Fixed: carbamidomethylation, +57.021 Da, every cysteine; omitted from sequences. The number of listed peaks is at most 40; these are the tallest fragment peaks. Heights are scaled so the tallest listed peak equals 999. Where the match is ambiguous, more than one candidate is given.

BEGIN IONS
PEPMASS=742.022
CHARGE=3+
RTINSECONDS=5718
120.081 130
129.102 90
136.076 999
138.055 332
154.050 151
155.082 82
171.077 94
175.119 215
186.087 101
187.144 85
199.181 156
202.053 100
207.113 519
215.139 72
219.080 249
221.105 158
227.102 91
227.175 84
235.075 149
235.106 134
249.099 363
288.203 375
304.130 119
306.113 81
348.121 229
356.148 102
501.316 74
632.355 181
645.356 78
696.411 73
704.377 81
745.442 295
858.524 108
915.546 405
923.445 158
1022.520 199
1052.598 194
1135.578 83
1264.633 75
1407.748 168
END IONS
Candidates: {"AYSM(ox)ANYPEEHGIIMLNVR": "99%"}
From protein: Na(+)-translocating NADH-quinone reductase subunit F (nqrF, B4EUT9)
Location: 211-229
Precursor neutral mass: 2223.044 Da
Marked peaks:
175.119: y(1) +R
501.316: y(4) +LNV
632.355: y(5) +M
745.442: y(6) +I
858.524: y(7) +I
915.546: y(8) +G
1052.598: y(9) +H
1407.748: y(12) +PEE
704.377: y(12)^2+
235.106: b(2) +AY
304.130: b(3)-18
207.113: a(2)
186.087: int AN
199.181: int II-28
227.102: int PE
227.175: int II
235.075: int SM(ox)
306.113: int SM(ox)A
356.148: int PEE
136.076: imm. Y
Apparently also in the isolation window: AM(ox)EIVYDEIDLR, 2+, precursor 741.86. Ions: b(2) 219.080, y(2) 288.203, b(3) 348.121, y(5) 645.356, y(7) 923.445, y(8) 1022.520

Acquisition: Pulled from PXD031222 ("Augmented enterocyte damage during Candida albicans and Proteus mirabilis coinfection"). The study's record names Candida albicans and Proteus mirabilis HI4320. Pellets were bead-beaten in SDS lysis buffer; supernatants were concentrated on C4 SPE. Proteins were reduced, alkylated, acetone-precipitated and digested with trypsin/LysC. Nano-LC on a 50 cm C18 column, positive ESI, Q Exactive HF data-dependent Top15 HCD, label-free. Sample conditions: strain: HI4320; medium: KBM cell culture medium; treatment: none (unconditioned medium); time: 5 h. Protease for the digest: trypsin. Instrument for these spectra: Q Exactive HF.